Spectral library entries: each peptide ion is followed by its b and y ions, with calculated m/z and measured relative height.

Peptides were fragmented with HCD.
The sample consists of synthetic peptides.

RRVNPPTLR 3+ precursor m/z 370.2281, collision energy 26
796.468 : 5% <y7>
697.399 : 7% <y6>
583.356 : 47% <y5>
526.321 : 19% <b4>
486.303 : 100% <y4>
476.788 : 40% <y8^2+>
467.783 : 84% <b8^2+>
411.241 : 76% <b7^2+>
389.251 : 21% <y3>
360.717 : 6% <b6^2+>
312.190 : 10% <b5^2+>
292.182 : 72% <y5^2+>
288.203 : 20% <y2>
263.664 : 38% <b4^2+>
243.655 : 3% <y4^2+>
206.643 : 4% <b3^2+>
175.119 : 76% <y1>
157.108 : 13% <b2^2+>

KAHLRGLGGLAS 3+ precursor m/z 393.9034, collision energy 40
1003.616 : 2% <b10>
890.532 : 41% <b9>
833.510 : 2% <b8>
776.489 : 18% <b7>
663.405 : 7% <b6>
606.383 : 5% <b5>
502.312 : 8% <b10^2+>
450.282 : 1% <b4>
445.770 : 39% <b9^2+>
417.259 : 6% <b8^2+>
388.748 : 17% <b7^2+>
337.198 : 4% <b3>
332.206 : 7% <b6^2+>
303.695 : 2% <b5^2+>
200.139 : 6% <b2>
177.087 : 19% <y2>
106.050 : 100% <y1>

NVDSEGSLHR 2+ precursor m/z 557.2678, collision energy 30
999.485 : 2% <y9>
900.417 : 100% <y8>
785.390 : 35% <y7>
698.358 : 12% <y6>
569.315 : 26% <y5>
512.294 : 5% <y4>
500.246 : 42% <y9^2+>
450.712 : 7% <y8^2+>
425.262 : 4% <y3>
416.178 : 2% <b4>
393.199 : 3% <y7^2+>
329.146 : 8% <b3>
312.178 : 9% <y2>
214.119 : 29% <b2>
175.119 : 11% <y1>

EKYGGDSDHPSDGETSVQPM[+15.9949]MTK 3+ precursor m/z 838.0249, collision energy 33
1523.672 : 18% <y14>
1426.619 : 7% <y13>
1224.560 : 9% <y11>
1127.965 : 23% <y21^2+>
1046.433 : 20% <y20^2+>
1017.923 : 10% <y19^2+>
989.412 : 20% <y18^2+>
989.396 : 20% <b9>
937.448 : 14% <y8>
762.339 : 9% <y14^2+>
751.348 : 14% <y6>
623.289 : 100% <y5>
421.208 : 36% <b3>
379.201 : 15% <y3>
258.145 : 18% <b2>
248.160 : 20% <y2>
147.113 : 14% <y1>

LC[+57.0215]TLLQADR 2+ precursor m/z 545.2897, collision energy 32
976.488 : 16% <y8>
816.457 : 100% <y7>
800.433 : 1% <b7>
715.410 : 32% <y6>
602.326 : 44% <y5>
601.338 : 1% <b5>
489.242 : 31% <y4>
488.748 : 6% <y8^2+>
488.254 : 3% <b4>
408.732 : 1% <y7^2+>
375.170 : 14% <b3>
361.183 : 11% <y3>
358.208 : 1% <y6^2+>
301.666 : 1% <y5^2+>
290.146 : 3% <y2>
274.122 : 26% <b2>
175.119 : 14% <y1>